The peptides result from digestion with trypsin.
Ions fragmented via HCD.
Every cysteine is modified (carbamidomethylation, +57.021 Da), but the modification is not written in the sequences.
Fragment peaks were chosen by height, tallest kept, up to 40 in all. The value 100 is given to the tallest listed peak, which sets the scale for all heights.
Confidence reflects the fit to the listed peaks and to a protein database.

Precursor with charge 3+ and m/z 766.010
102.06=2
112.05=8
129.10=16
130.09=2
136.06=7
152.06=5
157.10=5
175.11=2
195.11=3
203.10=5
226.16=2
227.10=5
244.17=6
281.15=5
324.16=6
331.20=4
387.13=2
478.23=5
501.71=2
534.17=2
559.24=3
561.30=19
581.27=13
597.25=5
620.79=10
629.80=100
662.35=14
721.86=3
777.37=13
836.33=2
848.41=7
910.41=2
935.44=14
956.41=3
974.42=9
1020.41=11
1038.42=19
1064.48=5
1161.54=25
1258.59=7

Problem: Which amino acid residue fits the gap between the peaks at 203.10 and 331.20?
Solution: The peaks are 128.10 apart, matching lysine (K) with residue mass 128.09.

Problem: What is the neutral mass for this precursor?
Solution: M = (m/z − 1.00728) × 3 = 2295.008 Da.

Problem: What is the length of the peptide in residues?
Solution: It contains 21 residues.

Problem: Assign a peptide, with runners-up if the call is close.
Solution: TTKM(ox)PCESSPPESADTPTSTR [near certain, 99%]

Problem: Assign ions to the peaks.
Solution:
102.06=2 [imm E]
112.05=8 [none]
129.10=16 [none]
130.09=2 [none]
136.06=7 [none]
152.06=5 [none]
157.10=5 [b3-18^2+]
175.11=2 [a2]
195.11=3 [internal PP]
203.10=5 [b2]
226.16=2 [none]
227.10=5 [internal PE]
244.17=6 [none]
281.15=5 [y5^2+]
324.16=6 [internal PPE]
331.20=4 [b3]
387.13=2 [internal PCE]
478.23=5 [b4]
501.71=2 [none]
534.17=2 [internal M(ox)PCE]
559.24=3 [b10-18^2+]
561.30=19 [y5]
581.27=13 [y11^2+]
597.25=5 [internal PPESAD]
620.79=10 [y12-18^2+]
629.80=100 [y12^2+]
662.35=14 [y6]
721.86=3 [none]
777.37=13 [y7]
836.33=2 [none]
848.41=7 [y8]
910.41=2 [none]
935.44=14 [y9]
956.41=3 [none]
974.42=9 [b9-64]
1020.41=11 [b9-18]
1038.42=19 [b9]
1064.48=5 [y10]
1161.54=25 [y11]
1258.59=7 [y12]